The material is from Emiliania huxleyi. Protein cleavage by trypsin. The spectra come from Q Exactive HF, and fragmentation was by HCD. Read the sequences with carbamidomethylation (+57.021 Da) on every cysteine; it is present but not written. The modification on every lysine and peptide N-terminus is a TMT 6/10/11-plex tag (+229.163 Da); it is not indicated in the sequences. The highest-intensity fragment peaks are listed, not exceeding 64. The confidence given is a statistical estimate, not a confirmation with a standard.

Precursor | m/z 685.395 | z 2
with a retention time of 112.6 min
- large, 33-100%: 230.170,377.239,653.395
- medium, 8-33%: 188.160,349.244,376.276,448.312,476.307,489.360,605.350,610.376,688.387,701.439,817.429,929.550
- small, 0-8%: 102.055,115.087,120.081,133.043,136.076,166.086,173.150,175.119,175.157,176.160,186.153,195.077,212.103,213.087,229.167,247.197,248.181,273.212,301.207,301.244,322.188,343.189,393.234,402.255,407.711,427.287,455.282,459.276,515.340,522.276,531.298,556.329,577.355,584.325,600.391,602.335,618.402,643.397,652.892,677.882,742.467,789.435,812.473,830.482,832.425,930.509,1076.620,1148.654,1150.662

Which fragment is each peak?
376.276 [y_1 +K] | 489.360 [y_2 +I] | 618.402 [y_3 +E] | 377.239 [b_1 +F] | 476.307 [b_2 +V] | 605.350 [b_3 +E] | 600.391 [y_3-H2O] | 701.439 [y_4-CH4SO] | 830.482 [y_5-CH4SO] | 929.550 [y_6-CH4SO] | 688.387 [b_4-CH4SO] | 817.429 [b_5-CH4SO] | 930.509 [b_6-CH4SO] | 349.244 [a_1] | 448.312 [a_2] | 577.355 [a_3] | 653.395 [prec-CH4SO++] | 102.055 [imm(E)] | 120.081 [imm(F)] | 230.170 [whole tag]

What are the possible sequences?
FVEM[Oxidation]EIK [almost certain, 98%]